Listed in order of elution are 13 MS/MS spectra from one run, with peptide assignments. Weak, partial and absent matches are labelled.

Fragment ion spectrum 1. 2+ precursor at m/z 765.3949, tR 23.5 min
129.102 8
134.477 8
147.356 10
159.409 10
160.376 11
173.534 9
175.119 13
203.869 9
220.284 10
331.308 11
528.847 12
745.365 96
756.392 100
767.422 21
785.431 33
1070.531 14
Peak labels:
175.119 y(1) +R
785.431 y(6)
745.365 b(6)
1070.531 b(9) +PLD
767.422 y(6)-H2O
756.392 precursor-H2O++
Sequence: YRNPVDPLDERR (very likely, 90%)
Error: +0.4 ppm | Share of listed intensity explained: 74% | Bond coverage: 3 of 11 | From protein: Aminopeptidase (pepN, A0A0D8FXE1) | Location: 705-716 | Protein's organism: Ferrimicrobium acidiphilum | Stretches of unproven order: Y1-D6, P7-D9, E10-R11

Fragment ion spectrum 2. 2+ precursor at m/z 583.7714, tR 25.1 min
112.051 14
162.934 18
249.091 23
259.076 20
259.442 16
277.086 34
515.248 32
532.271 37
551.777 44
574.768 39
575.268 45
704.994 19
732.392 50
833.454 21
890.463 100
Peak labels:
532.271 y(4)
732.392 y(6) +SI
890.463 y(8) +GT
277.086 b(2) +M(+15.99)E
515.248 y(4)-NH3
259.076 b(2)-H2O
249.091 a(2)
551.777 precursor-CH4SO++
574.768 precursor-H2O++
575.268 precursor-NH3++
Sequence: M(+15.99)EGTSIEEVR (very likely, 90%)
Error: -0.2 ppm | Share of listed intensity explained: 83% | Bond coverage: 3 of 9 | From protein: Copper-sensing transcriptional repressor CsoR (csoR, A0A0D8FYY4) | Location: 94-103 | Protein's organism: Ferrimicrobium acidiphilum | Stretches of unproven order: M1-E2, G3-T4, S5-I6, E7-R10

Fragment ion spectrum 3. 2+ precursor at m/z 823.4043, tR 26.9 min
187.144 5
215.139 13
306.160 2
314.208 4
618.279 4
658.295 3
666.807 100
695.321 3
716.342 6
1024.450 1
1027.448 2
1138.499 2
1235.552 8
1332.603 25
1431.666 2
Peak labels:
306.160 y(2) +MR
695.321 y(5) +PYE
1024.450 y(8) +SNQ
1138.499 y(9) +N
1235.552 y(10) +P
618.279 y(10)++
1332.603 y(11) +P
666.807 y(11)++
1431.666 y(12) +V
716.342 y(12)++
215.139 b(2) +TI
314.208 b(3) +V
658.295 y(11)-NH3++
187.144 a(2)
Sequence: TIVPPNSNQPYEMR (near certain, 99%)
Error: +0.6 ppm | Share of listed intensity explained: 99% | Bond coverage: 7 of 13 | From protein: Putative propionyl-CoA carboxylase beta chain 5 (accD52, A0A0D8FUH9) | Location: 271-284 | Protein's organism: Ferrimicrobium acidiphilum | Stretches of unproven order: T1-I2, S7-Q9, P10-E12, M13-R14

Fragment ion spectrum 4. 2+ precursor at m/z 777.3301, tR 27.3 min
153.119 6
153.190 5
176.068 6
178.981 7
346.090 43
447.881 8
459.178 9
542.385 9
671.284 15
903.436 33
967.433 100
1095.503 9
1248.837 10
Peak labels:
671.284 y(5)
967.433 y(8) +PAQ
1095.503 y(9) +Q
346.090 b(3) +DDD
459.178 b(4) +L
903.436 y(8)-CH4SO
Sequence: DDDLQPAQSM(+15.99)FDR (very likely, 90%)
Error: -0.5 ppm | Share of listed intensity explained: 81% | Bond coverage: 4 of 12 | From protein: Uncharacterized protein (FEAC_28840, A0A0D8FQH0) | Location: 121-133 | Protein's organism: Ferrimicrobium acidiphilum | Stretches of unproven order: P6-Q8, S9-R13

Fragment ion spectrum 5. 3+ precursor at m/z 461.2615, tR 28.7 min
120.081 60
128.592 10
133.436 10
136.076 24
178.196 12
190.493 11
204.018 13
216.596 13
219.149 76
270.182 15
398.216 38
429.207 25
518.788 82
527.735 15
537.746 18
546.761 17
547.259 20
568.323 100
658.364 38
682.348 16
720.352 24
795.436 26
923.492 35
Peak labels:
658.364 y(6)
398.216 y(7)++ +H
923.492 y(9) +GA
518.788 y(10)++ +L
568.323 y(11)++ +V
219.149 a(2)
270.182 internal-VLG
120.081 F immonium
Sequence: FVVLGAHGQLGQR (very likely, 90%)
Error: +0.0 ppm | Share of listed intensity explained: 64% | Bond coverage: 5 of 12 | From protein: dTDP-4-dehydrorhamnose reductase (rfbD, A0A0D8FYH8) | Location: 6-18 | Protein's organism: Ferrimicrobium acidiphilum | Stretches of unproven order: F1-V2, G5-A6, G8-R13

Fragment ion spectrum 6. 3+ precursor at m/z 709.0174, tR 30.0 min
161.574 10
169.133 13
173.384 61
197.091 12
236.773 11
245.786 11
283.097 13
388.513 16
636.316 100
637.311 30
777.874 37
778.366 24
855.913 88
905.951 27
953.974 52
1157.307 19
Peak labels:
777.874 y(14)++
855.913 y(16)++ +GV
953.974 y(18)++ +PV
636.316 y(18)+++
Sequence: AFPVGVTAGDRYPDMSTVNK (toss-up, 60%)

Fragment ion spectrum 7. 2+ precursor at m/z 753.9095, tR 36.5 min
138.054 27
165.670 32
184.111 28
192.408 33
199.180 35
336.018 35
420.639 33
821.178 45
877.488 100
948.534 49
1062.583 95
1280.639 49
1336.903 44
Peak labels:
877.488 y(8)
948.534 y(9) +A
1062.583 y(10) +N
1280.639 y(12) +AM(+15.99)
199.180 a(2)
Sequence: IIAM(+15.99)NAGTFGNIIR (very likely, 90%)
Error: +1.3 ppm | Share of listed intensity explained: 54% | Bond coverage: 4 of 13 | From protein: (S)-3-amino-2-methylpropionate transaminase (davT1, A0A0D8FYL7) | Location: 378-391 | Protein's organism: Ferrimicrobium acidiphilum | Stretches of unproven order: A3-M4, G7-R14

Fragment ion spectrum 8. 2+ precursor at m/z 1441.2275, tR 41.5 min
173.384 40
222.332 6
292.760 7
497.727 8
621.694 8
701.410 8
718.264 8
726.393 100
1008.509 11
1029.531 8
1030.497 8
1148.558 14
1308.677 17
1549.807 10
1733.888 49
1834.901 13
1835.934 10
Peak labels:
726.393 y(8)
1733.888 y(18)
1834.901 y(19) +T
1148.558 b(11)
1029.531 b(10)-H2O
1030.497 b(10)-NH3
1835.934 b(18)-NH3
Sequence: FSGFGNPVQITPPPINSVSTDPPGVSGGR (toss-up, 60%)

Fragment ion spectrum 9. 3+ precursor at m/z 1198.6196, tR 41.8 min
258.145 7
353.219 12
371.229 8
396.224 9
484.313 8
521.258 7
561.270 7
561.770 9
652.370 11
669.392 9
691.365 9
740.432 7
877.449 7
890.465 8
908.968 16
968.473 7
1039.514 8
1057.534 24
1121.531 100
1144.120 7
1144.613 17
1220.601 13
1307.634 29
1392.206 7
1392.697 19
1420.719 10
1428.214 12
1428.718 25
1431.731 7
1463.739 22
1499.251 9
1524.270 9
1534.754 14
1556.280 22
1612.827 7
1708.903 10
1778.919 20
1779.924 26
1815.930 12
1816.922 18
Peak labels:
521.258 y(5)
691.365 y(7) +GL
877.449 y(8) +W
1121.531 y(10) +PM(+15.99)
561.270 y(10)++
1220.601 y(11) +V
1307.634 y(12) +S
1420.719 y(13) +L
1534.754 y(14) +N
1815.930 y(17) +PAL
1392.206 y(27)++
258.145 b(3) +AVS
371.229 b(4) +L
484.313 b(5) +L
669.392 b(7) +NA
740.432 b(8) +A
1778.919 b(19)
1144.120 b(24)++
1057.534 y(10)-CH4SO
353.219 b(4)-H2O
652.370 b(7)-NH3
396.224 internal-PALN
561.770 y(10)++ isotope
1144.613 b(24)++ isotope
1392.697 y(27)++ isotope
1779.924 b(19) isotope
1816.922 y(17) isotope
Sequence: AVSLLNAAAGNGIAHTM(+15.99)VAPALNLSVPM(+15.99)WGLSGTEK (very likely, 90%)
Error: -0.3 ppm | Share of listed intensity explained: 72% | Bond coverage: 15 of 35 | From protein: Uncharacterized protein (FEAC_24950, A0A0D8FU75) | Location: 127-162 | Protein's organism: Ferrimicrobium acidiphilum | Stretches of unproven order: A1-S3, N6-A7, G10-A19, P20-L22, P27-M28, G30-L31, S32-K36

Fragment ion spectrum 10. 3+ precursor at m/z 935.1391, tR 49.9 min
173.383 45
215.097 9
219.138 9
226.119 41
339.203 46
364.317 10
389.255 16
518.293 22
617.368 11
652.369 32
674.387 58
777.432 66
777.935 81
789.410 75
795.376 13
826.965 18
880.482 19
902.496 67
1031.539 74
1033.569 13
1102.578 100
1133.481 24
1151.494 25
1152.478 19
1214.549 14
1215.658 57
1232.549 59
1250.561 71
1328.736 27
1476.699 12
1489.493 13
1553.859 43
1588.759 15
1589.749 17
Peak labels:
389.255 y(3) +TLR
518.293 y(4) +E
617.368 y(5) +V
674.387 y(6) +G
789.410 y(7) +D
902.496 y(8) +I
1031.539 y(9) +E
1102.578 y(10) +A
1215.658 y(11) +L
1328.736 y(12) +L
1553.859 y(14) +PQ
777.432 y(14)++
826.965 y(15)++ +V
1151.494 b(12)
1250.561 b(13) +V
1588.759 b(16) +PQL
1133.481 b(12)-H2O
1232.549 b(13)-H2O
226.119 internal-PQ
339.203 internal-PQL
652.369 internal-PQLLAE
777.935 y(14)++ isotope
1589.749 b(16) isotope
Sequence: GSGISSDMESTVVPQLLAEIDGVETLR (very likely, 90%)
Error: -0.1 ppm | Share of listed intensity explained: 86% | Bond coverage: 12 of 26 | From protein: AAA ATPase forming ring-shaped complexes (mpa, A0A0D8FXC0) | Location: 353-379 | Protein's organism: Ferrimicrobium acidiphilum | Stretches of unproven order: G1-V12, P14-Q15, T25-R27

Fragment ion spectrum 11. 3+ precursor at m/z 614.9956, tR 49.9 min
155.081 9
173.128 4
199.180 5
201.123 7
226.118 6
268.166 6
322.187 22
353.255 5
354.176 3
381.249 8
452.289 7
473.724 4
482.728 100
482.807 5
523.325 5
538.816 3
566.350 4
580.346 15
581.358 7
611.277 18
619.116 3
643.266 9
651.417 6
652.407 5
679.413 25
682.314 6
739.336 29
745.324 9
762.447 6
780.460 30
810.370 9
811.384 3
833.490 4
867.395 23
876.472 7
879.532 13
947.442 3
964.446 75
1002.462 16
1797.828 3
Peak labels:
322.187 y(2) +FR
611.277 y(5) +SSD
682.314 y(6) +A
739.336 y(7) +G
810.370 y(8) +A
867.395 y(9) +G
964.446 y(10) +P
482.728 y(10)++
201.123 b(2) +VT
652.407 b(7)
780.460 b(9) +AG
879.532 b(10) +V
473.724 y(10)-H2O++
762.447 b(9)-H2O
173.128 a(2)
155.081 internal-PG
226.118 internal-PGA
268.166 internal-PGL
354.176 internal-PGAGA
381.249 internal-PGLI
452.289 internal-PGLIA
523.325 internal-PGLIAA
Sequence: VTPGLIAAGVPGAGASSDFR (near certain, 99%)
Error: +0.8 ppm | Share of listed intensity explained: 75% | Bond coverage: 10 of 19 | From protein: FtsX-like permease family protein (FEAC_14960, A0A0D8FUV1) | Location: 164-183 | Protein's organism: Ferrimicrobium acidiphilum | Stretches of unproven order: V1-T2, P3-A7, A8-G9, S16-D18, F19-R20

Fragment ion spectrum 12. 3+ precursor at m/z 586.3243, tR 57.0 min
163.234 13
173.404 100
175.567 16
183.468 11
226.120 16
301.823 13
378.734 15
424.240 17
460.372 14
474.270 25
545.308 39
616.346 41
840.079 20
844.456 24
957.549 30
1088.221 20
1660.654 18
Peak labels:
474.270 y(4)
545.308 y(5) +A
616.346 y(6) +A
844.456 y(8) +DL
957.549 y(9) +L
226.120 b(3)-H2O
Sequence: GSVVASWLLDLAADALR (very likely, 90%)
Error: -0.5 ppm | Share of listed intensity explained: 41% | Bond coverage: 5 of 16 | From protein: 6-phosphogluconate dehydrogenase, NADP(+)-dependent, decarboxylating (gndA, A0A0D8FRN7) | Location: 249-265 | Protein's organism: Ferrimicrobium acidiphilum | Stretches of unproven order: G1-L8, D10-L11, D14-R17

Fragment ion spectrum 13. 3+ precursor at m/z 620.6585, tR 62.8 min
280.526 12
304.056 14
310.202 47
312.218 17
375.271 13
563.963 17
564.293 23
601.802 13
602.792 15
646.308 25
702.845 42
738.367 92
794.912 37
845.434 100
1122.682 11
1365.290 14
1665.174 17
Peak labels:
602.792 y(9)++
646.308 y(10)++ +S
702.845 y(11)++ +I
738.367 y(12)++ +A
794.912 y(13)++ +I
845.434 y(14)++ +T
563.963 y(14)+++
564.293 y(14)+++ isotope
Sequence: GITIAISHVEYETDRR (very likely, 90%)
Error: -0.0 ppm | Share of listed intensity explained: 69% | Bond coverage: 6 of 15 | From protein: Elongation factor Tu (tuf, A0A0D8FWX0) | Location: 61-76 | Protein's organism: Ferrimicrobium acidiphilum | Stretches of unproven order: G1-I2, H8-R16

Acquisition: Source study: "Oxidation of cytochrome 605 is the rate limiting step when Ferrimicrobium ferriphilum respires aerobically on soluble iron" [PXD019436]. The origin of the sample is Ferrimicrobium acidiphilum DSM 19497. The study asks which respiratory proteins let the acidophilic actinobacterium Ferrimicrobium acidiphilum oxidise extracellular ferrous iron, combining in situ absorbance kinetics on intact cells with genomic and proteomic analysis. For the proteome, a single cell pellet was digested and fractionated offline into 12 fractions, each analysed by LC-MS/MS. Cells lysed in 1% SDS with sonication, reduced with TCEP, alkylated with iodoacetamide, chloroform-methanol precipitated, trypsin digested, SepPak cleaned, basic reverse phase fractionated into 12 fractions; nano C18 LC on Orbitrap Fusion, DDA HCD. Sample conditions: strain: DSM 19497; material: cells. Protease for the digest: trypsin. Fragmentation was carried out by HCD, with Orbitrap Fusion as the instrument.